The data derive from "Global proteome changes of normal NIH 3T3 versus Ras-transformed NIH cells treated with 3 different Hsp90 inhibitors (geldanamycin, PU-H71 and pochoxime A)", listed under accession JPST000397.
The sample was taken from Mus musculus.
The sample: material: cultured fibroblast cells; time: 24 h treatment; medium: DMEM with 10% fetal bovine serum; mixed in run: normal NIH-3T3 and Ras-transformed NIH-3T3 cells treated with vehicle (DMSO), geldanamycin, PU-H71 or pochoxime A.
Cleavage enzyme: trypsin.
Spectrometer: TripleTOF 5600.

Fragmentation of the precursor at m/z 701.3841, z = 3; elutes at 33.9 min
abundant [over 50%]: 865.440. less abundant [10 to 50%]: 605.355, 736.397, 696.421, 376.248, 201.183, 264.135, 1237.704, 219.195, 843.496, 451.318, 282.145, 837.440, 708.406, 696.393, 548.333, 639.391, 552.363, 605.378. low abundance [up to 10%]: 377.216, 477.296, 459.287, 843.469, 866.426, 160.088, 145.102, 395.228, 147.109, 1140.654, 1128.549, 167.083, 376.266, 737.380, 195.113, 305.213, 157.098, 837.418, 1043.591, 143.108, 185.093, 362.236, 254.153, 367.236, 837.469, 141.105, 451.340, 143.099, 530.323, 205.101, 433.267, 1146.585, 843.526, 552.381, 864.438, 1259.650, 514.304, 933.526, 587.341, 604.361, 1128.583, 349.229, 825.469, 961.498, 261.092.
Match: (itraq8)-ATAGMEPPSLFGSTK(itraq8)
Confidence: 99%
Modified residues: an iTRAQ 8-plex tag on the N-terminus and an iTRAQ 8-plex tag on K15
Formula: C79[13C]14H152N22[15N]2O28S
Monoisotopic mass: 2101.1339 Da
Protein match: Nuclear pore complex protein Nup50 (Nup50, Q9JIH2)
Residues the ladder does not order: none
What each peak is: 157.098 int PS-CO; 167.083 int PS-H2O; 185.093 int PS; 195.113 int PP; 264.135 int PPS-H2O; 282.145 int PPS; 305.213 intact tag; 376.248 b1; 395.228 int PPSL; 451.318 y1; 459.287 b2-H2O; 477.296 b2; 530.323 b3-H2O; 548.333 b3; 552.363 y2; 587.341 b4-H2O; 605.355 b4; 639.391 y3; 696.421 y4; 736.397 b5; 825.469 y5-H2O; 837.440 a6; 843.496 y5; 865.440 b6; 1043.591 y7; 1128.583 b9-H2O; 1140.654 y8; 1146.585 b9; 1237.704 y9; 1259.650 b10